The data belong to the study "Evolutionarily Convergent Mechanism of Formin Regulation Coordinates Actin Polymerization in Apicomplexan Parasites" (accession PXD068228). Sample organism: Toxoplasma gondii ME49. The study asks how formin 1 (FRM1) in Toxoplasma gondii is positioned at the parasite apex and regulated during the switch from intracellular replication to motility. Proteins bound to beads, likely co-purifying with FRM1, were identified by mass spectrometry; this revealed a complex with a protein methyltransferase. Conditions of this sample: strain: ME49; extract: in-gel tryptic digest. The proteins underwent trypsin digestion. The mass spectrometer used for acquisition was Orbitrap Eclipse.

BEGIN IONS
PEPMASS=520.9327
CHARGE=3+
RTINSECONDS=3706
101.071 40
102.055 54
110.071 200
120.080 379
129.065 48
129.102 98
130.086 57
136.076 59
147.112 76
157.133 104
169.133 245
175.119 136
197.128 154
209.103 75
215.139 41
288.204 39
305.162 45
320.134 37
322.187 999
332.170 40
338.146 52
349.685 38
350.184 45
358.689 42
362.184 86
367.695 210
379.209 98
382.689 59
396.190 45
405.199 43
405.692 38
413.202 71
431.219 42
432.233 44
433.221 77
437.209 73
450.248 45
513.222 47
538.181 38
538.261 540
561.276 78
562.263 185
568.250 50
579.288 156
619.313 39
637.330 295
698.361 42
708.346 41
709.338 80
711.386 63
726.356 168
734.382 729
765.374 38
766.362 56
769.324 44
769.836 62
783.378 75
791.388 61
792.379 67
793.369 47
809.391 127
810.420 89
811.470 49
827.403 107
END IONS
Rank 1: QIHAEFTPVTDFR
Confidence: almost certain, 99%
Could also be: none
Monoisotopic mass: 1559.7732 Da; Precursor error: +1.9 ppm; Explained intensity: 77%; Backbone bonds with an ion: 9 of 12; Protein: U2 snRNP auxiliary factor, putative (TGME49_236910, A0A125YHP5); Location: 139-151; Species: Toxoplasma gondii
Assigned peaks:
mz,ion
322.187,y2
734.382,y6
538.261,y4
120.080,immonium F
637.330,y5
169.133,internal-PV-CO
367.695,y6 2+
110.071,immonium H
562.263,b5-NH3
726.356,b6
579.288,b5
197.128,internal-PV
175.119,y1
809.391,b7-H2O
827.403,b7
379.209,b3
362.184,b3-NH3
561.276,b5-H2O
433.221,b4-NH3
209.103,internal-HA
413.202,internal-PVTD
102.055,immonium E
338.146,internal-HAE
305.162,y2-NH3
450.248,b4
432.233,b4-H2O
405.199,b7-H2O 2+
358.689,y6-H2O 2+
698.361,a6
708.346,b6-H2O
101.071,a1
619.313,y5-H2O
405.692,b7-NH3 2+
320.134,internal-HAE-H2O